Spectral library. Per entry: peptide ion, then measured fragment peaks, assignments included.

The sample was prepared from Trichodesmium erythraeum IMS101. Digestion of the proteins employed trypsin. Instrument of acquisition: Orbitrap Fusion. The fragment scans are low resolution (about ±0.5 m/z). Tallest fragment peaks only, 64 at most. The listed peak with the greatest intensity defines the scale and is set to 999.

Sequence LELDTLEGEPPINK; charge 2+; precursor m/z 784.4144
200.07 89
215.09 256 a2
216.00 150
226.15 96
243.06 159 b2
261.05 157 y2
308.18 84
312.11 149
328.04 103 a3
330.14 104
340.13 96
347.07 82
395.15 83
398.22 90
422.22 85
423.15 112
440.21 165
441.07 210
442.23 92
459.13 85
471.19 130 b4 or y4
472.16 99
519.03 96
545.49 85
550.18 130
551.20 144 y5-NH3
565.09 124
568.23 999 y5
568.56 151
569.26 300
573.09 105
597.99 176
615.89 263
632.24 88
657.33 104 a6
662.11 138
682.68 95
685.35 125 b6
687.30 116
692.13 87
697.07 276
702.27 106
735.61 136
737.25 104 y7-NH3
743.67 128
754.27 222 y7
758.26 315
765.94 228
771.04 305
776.04 101
791.32 100
793.50 140
805.44 273
807.46 143
815.19 137
847.96 84
854.25 109
883.40 150 y8
884.34 118
930.66 173
966.38 96
1056.39 85
1097.42 112 b10 or y10
1224.33 84
Probability correct: 0.99

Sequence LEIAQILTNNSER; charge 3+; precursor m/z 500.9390
136.04 196
157.05 142 y1-H2O
158.05 128
175.04 401 y1
185.02 163
199.07 196
200.09 211
215.04 364 a2
219.11 166
232.03 224
243.01 264 b2
272.02 157
278.04 115
313.05 405
314.07 142
327.48 140
328.03 173
328.96 200
345.17 687
346.08 256
356.10 118 b3
399.04 158
410.09 120
411.08 113
424.04 116
426.08 126
427.12 145 b4
438.95 147
441.06 171
442.07 139
458.22 581
459.20 352
465.12 110
467.18 122
505.11 203 y4
510.13 149
527.32 135
529.20 313
530.27 153
539.14 135
555.16 129 b5
585.09 111
586.19 115
598.23 131
599.42 123
616.30 580
617.26 407
618.17 117
619.16 328 y5
620.09 130 y5 iso1
624.15 213
625.14 139
626.17 147
642.15 113
703.21 178
713.20 174
720.24 999 y6
721.23 491 y6 iso1
730.08 133
753.08 157
758.20 122
815.36 140
816.30 114
833.30 243 y7
Probability correct: 0.99

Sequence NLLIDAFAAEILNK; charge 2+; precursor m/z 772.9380
147.00 66 y1
155.05 51
183.06 128
199.07 110
200.13 999 a2
201.01 116
227.16 58
228.07 647 b2
229.08 55
244.08 51 y2-NH3
261.05 185 y2
272.07 90
282.07 169
283.13 50
290.09 54
314.08 73
323.14 77 b3-H2O
324.11 119 b3-NH3
334.06 80
340.71 54
341.13 827 b3
342.15 167
357.10 63 y3-NH3
374.11 212 y3
385.16 59
405.08 87
419.15 115
427.02 65
473.12 52
476.14 170
487.21 221 y4
488.15 61 y4 iso1
490.17 85
498.20 69
516.10 69
532.17 72
542.18 55
561.21 55
571.17 61
587.19 66
589.22 73
599.25 63 y5-NH3
605.14 399
606.11 89
616.21 129 y5
629.20 56
631.28 56
645.20 55
687.33 182 y6
688.28 60 y6 iso1
718.21 322
719.17 86
758.38 185 y7
759.30 59 y7 iso1
831.33 150
832.34 67
905.40 192 y8
906.45 55 y8 iso1
976.45 114 y9
977.50 69 y9 iso1
1091.48 296 y10
1092.42 121 y10 iso1
1204.56 167 y11
1205.55 114 y11 iso1
Probability correct: 0.99